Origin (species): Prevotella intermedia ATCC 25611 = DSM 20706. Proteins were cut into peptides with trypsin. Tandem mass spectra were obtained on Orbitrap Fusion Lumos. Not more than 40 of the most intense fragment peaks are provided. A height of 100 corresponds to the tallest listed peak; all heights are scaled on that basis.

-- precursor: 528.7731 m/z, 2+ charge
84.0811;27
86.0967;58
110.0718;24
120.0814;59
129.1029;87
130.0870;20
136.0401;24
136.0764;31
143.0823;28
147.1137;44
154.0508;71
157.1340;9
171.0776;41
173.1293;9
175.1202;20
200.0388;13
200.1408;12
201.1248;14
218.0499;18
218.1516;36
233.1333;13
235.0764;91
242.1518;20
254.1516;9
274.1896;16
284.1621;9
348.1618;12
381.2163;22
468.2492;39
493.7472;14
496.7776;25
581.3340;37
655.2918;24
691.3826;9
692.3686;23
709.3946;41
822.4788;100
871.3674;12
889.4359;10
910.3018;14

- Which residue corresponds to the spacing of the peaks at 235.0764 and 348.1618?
  Peak-to-peak difference 113.0854; matches leucine or isoleucine (L/I), residue mass 113.0841.

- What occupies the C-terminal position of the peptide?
  Lysine (K)

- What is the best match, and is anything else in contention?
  {"SM[Oxidation]LQLSYAK": "very high"}

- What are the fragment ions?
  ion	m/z
Imm-K-NH3	84.08
Imm-L/I	86.10
y1-H2O	129.10
y1-NH3	130.09
Imm-Y	136.08
y1	147.11
b2-CH4SO	171.08
y2-H2O	200.14
y2-NH3	201.12
y2	218.15
b2	235.08
int. LQ	242.15
b3-CH4SO	284.16
b3	348.16
y3	381.22
y4	468.25
precursor-CH4SO++	496.78
y5	581.33
y6-H2O	691.38
y6-NH3	692.37
y6	709.39
y7	822.48

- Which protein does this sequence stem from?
  TonB-dependent receptor (CLI71_04205, A0A2A6EGH3), residues 515 to 523; number of other genes with the same peptide: 6.

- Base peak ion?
  Ion: y7. m/z: 822.4788. Corresponds to the last 7 residues (LQLSYAK), charge 1+.

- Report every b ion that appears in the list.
  b2 and b3.